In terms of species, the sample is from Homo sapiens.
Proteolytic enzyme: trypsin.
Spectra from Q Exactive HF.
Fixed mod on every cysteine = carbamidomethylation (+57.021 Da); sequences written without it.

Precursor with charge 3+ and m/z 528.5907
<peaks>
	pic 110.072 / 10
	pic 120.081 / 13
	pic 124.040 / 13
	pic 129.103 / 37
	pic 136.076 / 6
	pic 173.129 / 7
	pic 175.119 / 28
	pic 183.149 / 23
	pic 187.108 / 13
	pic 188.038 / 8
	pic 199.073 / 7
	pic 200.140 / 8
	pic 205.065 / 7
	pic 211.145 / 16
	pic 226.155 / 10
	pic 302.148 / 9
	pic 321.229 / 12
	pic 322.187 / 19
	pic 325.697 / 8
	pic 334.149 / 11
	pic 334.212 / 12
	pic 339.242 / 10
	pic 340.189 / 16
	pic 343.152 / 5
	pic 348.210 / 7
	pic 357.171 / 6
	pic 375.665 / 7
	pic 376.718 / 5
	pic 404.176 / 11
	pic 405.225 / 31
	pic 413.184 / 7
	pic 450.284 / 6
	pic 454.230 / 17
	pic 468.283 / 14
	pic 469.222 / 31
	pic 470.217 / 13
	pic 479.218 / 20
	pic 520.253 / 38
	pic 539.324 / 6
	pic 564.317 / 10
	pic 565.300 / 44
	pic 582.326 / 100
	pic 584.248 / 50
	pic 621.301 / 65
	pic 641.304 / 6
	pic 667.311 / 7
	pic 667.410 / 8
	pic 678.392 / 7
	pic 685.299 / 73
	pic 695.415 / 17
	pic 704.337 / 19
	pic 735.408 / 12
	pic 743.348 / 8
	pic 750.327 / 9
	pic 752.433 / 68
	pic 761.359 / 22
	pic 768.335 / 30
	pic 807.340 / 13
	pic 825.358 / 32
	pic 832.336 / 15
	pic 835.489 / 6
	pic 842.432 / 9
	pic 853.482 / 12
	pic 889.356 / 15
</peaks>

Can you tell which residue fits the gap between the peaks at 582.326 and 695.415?
The spacing comes out at 113.089. That corresponds to leucine or isoleucine (L/I), residue mass 113.084.

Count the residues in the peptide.
It contains 13 residues.

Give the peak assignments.
b5 at 582.33 | y5 at 685.30 | b7 at 752.43 | y5-CH4SO at 621.30 | y4 at 584.25 | b5-NH3 at 565.30 | y4-CH4SO at 520.25 | y7-CH4SO at 825.36 | y3 at 469.22 | y3-CH4SO at 405.23 | y6-CH4SO at 768.34 | y1 at 175.12 | internal PL-CO at 183.15 | y2 at 322.19 | internal PLEN at 454.23 | b6 at 695.42 | internal PLE at 340.19 | internal PL at 211.15 | y6 at 832.34 | y7 at 889.36 | b4 at 468.28 | imm(F) at 120.08 | b3-H2O at 321.23 | b7-NH3 at 735.41 | y5-H2O++ at 334.15 | b3 at 339.24 | b5-H2O at 564.32 | b2 at 226.16 | a6 at 667.41 | internal GM[Oxidation] at 205.07 | b6++ at 348.21 | b6-NH3 at 678.39 | b7++ at 376.72 | y5++ at 343.15

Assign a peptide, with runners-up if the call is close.
KPLENLGM[Oxidation]TDM[Oxidation]FR
Estimated probability: 99%
Could also be: none close

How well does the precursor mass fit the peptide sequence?
The computed m/z is 528.5901; the error is therefore +1.2 ppm.

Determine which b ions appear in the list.
b2, b3, b4, b5, b6 and b7.

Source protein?
Plasminogen activator inhibitor 1 (SERPINE1, P05121), residues 311 to 323.